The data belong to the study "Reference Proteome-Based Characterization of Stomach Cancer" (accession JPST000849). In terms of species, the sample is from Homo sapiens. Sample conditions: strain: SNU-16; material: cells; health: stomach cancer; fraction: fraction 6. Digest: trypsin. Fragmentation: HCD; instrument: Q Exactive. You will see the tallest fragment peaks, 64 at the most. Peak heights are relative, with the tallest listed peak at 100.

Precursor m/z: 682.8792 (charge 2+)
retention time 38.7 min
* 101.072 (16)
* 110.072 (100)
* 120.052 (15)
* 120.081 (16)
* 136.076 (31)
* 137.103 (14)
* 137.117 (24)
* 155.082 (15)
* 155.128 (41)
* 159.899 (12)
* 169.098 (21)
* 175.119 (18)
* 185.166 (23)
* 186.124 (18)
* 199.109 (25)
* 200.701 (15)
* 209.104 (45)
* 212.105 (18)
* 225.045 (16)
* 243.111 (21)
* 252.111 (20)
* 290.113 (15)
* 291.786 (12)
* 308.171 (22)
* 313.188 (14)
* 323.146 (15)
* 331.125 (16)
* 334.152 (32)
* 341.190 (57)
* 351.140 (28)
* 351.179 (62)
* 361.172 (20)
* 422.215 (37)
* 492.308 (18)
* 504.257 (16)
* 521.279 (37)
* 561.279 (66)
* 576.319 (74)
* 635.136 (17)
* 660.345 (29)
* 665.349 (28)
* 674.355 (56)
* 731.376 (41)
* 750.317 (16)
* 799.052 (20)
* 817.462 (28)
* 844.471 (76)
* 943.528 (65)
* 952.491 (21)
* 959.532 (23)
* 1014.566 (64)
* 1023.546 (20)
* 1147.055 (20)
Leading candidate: VNHAVLAVGYGEK[Label:13C(6)15N(2)]
Certainty: near certain
Calculated monoisotopic mass: 1363.7339 Da; Precursor mass error: +7.2 ppm; Share of listed intensity explained: 65%; Bonds covered: 10 of 12; From protein: Pro-cathepsin H (CTSH, P09668); Residues: 279-291; Neutral mass: 1363.744 Da; Stretches of unproven order: V1-N2, G11-E12
Assignments: imm H 110.072, imm Y 136.076, y1-H2O 137.117, y1 155.128, a2 186.124, HA internal 209.104, NH internal 252.111, HAV internal 308.171, NHA internal 323.146, b3-NH3 334.152, y3 341.190, b3 351.179, b4 422.215, y4 504.257, b5 521.279, y5 561.279, y11++ 576.319, y6 660.345, p-NH3++ 674.355, y7 731.376, y8 844.471, y9 943.528, y10 1014.566